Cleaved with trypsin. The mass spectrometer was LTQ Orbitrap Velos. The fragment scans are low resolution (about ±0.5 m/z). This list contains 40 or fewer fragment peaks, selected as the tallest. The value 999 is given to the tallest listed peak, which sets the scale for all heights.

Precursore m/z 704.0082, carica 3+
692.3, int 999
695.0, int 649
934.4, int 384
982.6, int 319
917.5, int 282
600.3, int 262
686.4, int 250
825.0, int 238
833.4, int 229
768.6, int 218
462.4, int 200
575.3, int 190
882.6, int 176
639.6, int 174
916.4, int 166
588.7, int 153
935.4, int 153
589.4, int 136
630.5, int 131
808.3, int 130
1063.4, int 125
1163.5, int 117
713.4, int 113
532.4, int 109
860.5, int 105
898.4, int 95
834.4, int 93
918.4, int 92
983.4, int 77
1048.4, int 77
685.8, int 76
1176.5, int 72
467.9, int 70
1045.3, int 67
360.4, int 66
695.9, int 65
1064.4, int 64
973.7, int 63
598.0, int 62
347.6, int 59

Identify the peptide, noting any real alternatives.
ESEKELAEFLTEEIDAEK
Confidence in the match: near certain
Alternative assignments: none

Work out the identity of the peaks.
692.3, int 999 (?)
695.0, int 649 (b12-H2O++)
934.4, int 384 (y8)
982.6, int 319 (b17++)
917.5, int 282 (?)
600.3, int 262 (?)
686.4, int 250 (?)
825.0, int 238 (b14++)
833.4, int 229 (y7)
768.6, int 218 (b13++)
462.4, int 200 (?)
575.3, int 190 (y5)
882.6, int 176 (b15++)
639.6, int 174 (b11++)
916.4, int 166 (b8)
588.7, int 153 (b10++ or y10-H2O++)
935.4, int 153 (y8 isotope)
589.4, int 136 (?)
630.5, int 131 (b11-H2O++)
808.3, int 130 (?)
1063.4, int 125 (b9)
1163.5, int 117 (?)
713.4, int 113 (?)
532.4, int 109 (b9++)
860.5, int 105 (?)
898.4, int 95 (b8-H2O)
834.4, int 93 (y7 isotope)
918.4, int 92 (?)
983.4, int 77 (?)
1048.4, int 77 (?)
685.8, int 76 (?)
1176.5, int 72 (b10)
467.9, int 70 (y8++)
1045.3, int 67 (?)
360.4, int 66 (?)
695.9, int 65 (?)
1064.4, int 64 (b9 isotope)
973.7, int 63 (b17-H2O++)
598.0, int 62 (y10++)
347.6, int 59 (?)

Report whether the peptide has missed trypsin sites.
Number missed: 1, directly after K4.